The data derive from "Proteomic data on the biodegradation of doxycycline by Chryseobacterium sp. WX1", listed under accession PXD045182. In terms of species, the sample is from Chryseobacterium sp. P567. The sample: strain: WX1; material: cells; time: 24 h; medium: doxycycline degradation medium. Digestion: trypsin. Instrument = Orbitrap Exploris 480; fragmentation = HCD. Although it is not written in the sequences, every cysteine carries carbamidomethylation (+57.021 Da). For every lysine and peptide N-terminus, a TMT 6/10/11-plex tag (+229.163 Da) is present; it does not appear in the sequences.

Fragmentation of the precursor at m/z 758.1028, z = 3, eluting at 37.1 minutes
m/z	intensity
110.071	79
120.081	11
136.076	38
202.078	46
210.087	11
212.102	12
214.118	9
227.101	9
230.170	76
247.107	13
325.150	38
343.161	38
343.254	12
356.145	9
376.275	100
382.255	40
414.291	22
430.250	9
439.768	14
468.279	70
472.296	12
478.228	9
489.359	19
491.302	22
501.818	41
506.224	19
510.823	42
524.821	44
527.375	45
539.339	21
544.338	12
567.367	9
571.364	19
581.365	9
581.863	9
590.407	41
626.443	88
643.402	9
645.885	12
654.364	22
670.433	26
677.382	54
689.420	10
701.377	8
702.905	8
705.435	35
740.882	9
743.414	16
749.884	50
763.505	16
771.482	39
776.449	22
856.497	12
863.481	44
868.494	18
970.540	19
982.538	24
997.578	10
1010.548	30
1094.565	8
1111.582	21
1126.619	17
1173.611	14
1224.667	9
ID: IAIVHN(deam)GIIENYDTIK (favoured, 65%); alternatively IALVHN(deam)GIIENYDTIK (outside chance, 30%)
The sequence fits with Ile and with Leu.
Neutral mass: 2271.287 Da
Assignments (best match): immonium H 110.071, immonium Y 136.076, tag ion 230.170, b1 343.254, y1 376.275, b5^2+ 382.255, b2 414.291, b6^2+ 439.768, b7^2+ 468.279, y2 489.359, b8^2+ 524.821, b3 527.375, b9^2+ 581.365, b9^2+ isotope 581.863, y3 590.407, b4 626.443, b10^2+ 645.885, b11^2+ 702.905, y4 705.435, b5 763.505, y5 868.494, y6 982.538, y7-NH3 1094.565, y7 1111.582, y8 1224.667